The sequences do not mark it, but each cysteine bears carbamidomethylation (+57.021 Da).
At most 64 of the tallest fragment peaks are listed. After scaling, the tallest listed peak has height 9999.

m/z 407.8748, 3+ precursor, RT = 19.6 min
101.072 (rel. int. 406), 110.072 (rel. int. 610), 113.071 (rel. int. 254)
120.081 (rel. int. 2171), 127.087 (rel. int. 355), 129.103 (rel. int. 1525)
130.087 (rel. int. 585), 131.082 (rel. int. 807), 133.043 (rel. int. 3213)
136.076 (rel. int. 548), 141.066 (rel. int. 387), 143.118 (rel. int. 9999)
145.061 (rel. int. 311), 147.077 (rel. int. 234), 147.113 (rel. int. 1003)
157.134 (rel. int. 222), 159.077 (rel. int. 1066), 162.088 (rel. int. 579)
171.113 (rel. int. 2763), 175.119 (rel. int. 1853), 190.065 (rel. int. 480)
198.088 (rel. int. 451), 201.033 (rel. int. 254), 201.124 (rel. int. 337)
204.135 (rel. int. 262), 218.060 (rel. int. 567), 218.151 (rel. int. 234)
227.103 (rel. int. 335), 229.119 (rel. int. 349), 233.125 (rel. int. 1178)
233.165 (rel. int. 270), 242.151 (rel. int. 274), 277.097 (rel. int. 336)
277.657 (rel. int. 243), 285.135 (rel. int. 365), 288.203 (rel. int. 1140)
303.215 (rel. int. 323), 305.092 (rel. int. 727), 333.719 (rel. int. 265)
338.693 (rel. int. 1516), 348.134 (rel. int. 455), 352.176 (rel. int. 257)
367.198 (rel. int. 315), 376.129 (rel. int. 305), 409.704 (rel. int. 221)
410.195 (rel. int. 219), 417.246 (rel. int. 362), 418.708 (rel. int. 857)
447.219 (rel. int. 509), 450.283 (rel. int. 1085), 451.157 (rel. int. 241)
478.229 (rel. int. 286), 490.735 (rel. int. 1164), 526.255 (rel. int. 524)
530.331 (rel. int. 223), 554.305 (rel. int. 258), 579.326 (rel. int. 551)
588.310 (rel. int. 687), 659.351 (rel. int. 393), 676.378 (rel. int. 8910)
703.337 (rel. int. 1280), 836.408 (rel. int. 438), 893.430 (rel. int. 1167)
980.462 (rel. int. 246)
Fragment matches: 175.119 is y1 +R; 303.215 is y2 +K; 450.283 is y3 +F; 579.326 is y4 +E; 676.378 is y5 +P; 338.693 is y5++; 836.408 is y6 +C; 418.708 is y6++; 893.430 is y7 +G; 447.219 is y7++; 980.462 is y8 +S; 490.735 is y8++; 526.255 is y9++ +A; 171.113 is b2 +GL; 242.151 is b3 +A; 659.351 is y5-NH3; 409.704 is y6-H2O++; 410.195 is y6-NH3++; 143.118 is a2; 131.082 is int. AS-CO; 141.066 is int. AS-H2O; 145.061 is int. SG; 159.077 is int. AS; 190.065 is int. GC-CO; 218.060 is int. GC; 227.103 is int. PE; 305.092 is int. SGC; 376.129 is int. ASGC; 120.081 is imm(F); 133.043 is imm(C(cam))
Candidate: GLASGCPEFKR, 99%
Modified residues: only the fixed ones
Calculated mass: 1220.5972 Da
Mass error: +4.4 ppm
Cleavages seen: 9 of 10
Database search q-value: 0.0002
Residues whose order the peaks leave open: G1-L2

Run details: The specimen is from Actinia fragacea. Sample conditions: extract: SDT buffer protein extract, trypsin digest. The sample was digested using trypsin. Instrument: Q Exactive HF; fragmentation: HCD.